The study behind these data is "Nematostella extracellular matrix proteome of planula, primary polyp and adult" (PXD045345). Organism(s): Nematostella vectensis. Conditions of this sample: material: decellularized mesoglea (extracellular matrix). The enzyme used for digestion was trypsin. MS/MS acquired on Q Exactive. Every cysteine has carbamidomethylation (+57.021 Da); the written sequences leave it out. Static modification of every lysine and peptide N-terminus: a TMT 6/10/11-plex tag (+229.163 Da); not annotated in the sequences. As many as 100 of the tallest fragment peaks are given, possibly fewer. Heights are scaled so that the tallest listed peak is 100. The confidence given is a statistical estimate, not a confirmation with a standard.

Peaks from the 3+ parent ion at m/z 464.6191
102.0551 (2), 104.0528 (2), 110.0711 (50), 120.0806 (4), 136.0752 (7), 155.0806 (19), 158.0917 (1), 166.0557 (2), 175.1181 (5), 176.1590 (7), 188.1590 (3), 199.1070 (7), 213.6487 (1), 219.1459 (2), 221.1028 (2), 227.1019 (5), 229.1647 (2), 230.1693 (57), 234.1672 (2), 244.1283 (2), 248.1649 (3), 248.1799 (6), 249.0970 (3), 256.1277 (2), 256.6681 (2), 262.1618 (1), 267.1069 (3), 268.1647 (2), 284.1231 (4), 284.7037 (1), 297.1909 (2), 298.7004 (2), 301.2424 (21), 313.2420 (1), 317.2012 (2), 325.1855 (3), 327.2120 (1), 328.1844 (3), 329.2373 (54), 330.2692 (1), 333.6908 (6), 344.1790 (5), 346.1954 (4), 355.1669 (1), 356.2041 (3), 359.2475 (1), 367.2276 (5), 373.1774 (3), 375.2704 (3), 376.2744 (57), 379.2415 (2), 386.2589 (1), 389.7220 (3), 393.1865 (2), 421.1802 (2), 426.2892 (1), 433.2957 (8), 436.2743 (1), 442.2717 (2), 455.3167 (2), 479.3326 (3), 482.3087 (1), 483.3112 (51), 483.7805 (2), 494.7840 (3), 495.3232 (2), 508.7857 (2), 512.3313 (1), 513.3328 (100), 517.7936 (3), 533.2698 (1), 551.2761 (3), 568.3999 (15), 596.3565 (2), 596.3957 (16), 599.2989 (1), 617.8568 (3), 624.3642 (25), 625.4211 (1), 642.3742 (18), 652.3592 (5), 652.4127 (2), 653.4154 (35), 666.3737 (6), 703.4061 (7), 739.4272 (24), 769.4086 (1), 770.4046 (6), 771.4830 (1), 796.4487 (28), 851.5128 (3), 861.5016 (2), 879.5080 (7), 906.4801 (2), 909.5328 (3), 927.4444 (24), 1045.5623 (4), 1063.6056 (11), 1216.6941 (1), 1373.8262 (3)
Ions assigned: immonium E at 102.0551, immonium H at 110.0711, int PG at 155.0806, int PE-28 at 199.1070, int PE at 227.1019, tag ion at 230.1693, int EH-18 at 249.0970, int EH at 267.1069, int PGI at 268.1647, int GPE at 284.1231, a1 at 301.2424, int PGIG at 325.1855, b1 at 329.2373, y1-17 at 359.2475, y1 at 376.2744, y5-18^2+ at 389.7220, int GPEH at 421.1802, b2 at 426.2892, a3 at 455.3167, b3 at 483.3112, y7^2+ at 483.7805, y2-18 at 495.3232, b8^2+ at 508.7857, y2 at 513.3328, int PGIGPE at 551.2761, a4 at 568.3999, b4 at 596.3957, y3-18 at 624.3642, a5 at 625.4211, y3 at 642.3742, b5 at 653.4154, y4 at 739.4272, y5 at 796.4487, a7 at 851.5128, b7-18 at 861.5016, b7 at 879.5080, y6 at 909.5328, y8 at 1063.6056
Putative peptide: VPGIGPEHK (firm)
Elemental formula: C58[13C]8H108N14[15N]2O16
Theoretical neutral mass: 1390.8338 Da
Precursor mass error: +1.2 ppm
Order not fixed by the main ion series: none